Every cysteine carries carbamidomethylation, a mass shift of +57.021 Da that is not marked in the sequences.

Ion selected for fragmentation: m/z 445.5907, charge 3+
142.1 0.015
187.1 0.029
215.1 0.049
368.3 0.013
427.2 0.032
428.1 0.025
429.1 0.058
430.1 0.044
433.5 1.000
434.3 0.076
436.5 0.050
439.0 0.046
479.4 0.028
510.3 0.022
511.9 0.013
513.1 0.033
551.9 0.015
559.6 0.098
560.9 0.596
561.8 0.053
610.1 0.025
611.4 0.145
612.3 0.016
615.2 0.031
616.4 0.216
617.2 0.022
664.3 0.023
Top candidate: LTTELIMHIQK[Label:13C(6)15N(2)] [0.99]
Chemical formula: C53[13C]6H103N13[15N]2O17S | Calculated mass: 1333.7519 Da | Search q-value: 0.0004 | Taxon: Homo sapiens | Observed mass: 1333.750 Da | Residues whose order the peaks leave open: E4-I6, M7-K11
Peaks accounted for:
y_9 2+ 560.9
y_10 2+ 611.4
b_2 215.1
b_4-H2O 427.2
a_2 187.1
y_5 664.3
y_8 2+ 510.3

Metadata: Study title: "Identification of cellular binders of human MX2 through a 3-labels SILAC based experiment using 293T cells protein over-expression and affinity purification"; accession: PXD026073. Material from Homo sapiens was analysed. SILAC-labelled 293T cells transfected with tagged constructs; streptavidin affinity purification; pooled samples on SDS-PAGE, in-gel trypsin digestion; nanoLC C18 reversed phase, Orbitrap Velos Pro, data-dependent Top20 CID. Sample details: strain: 293T; material: cell lysate; extract: streptavidin affinity purification. Enzymatic digestion was performed using trypsin. Run on LTQ Orbitrap Velos. MS2 resolution: low (0.5 m/z tolerance).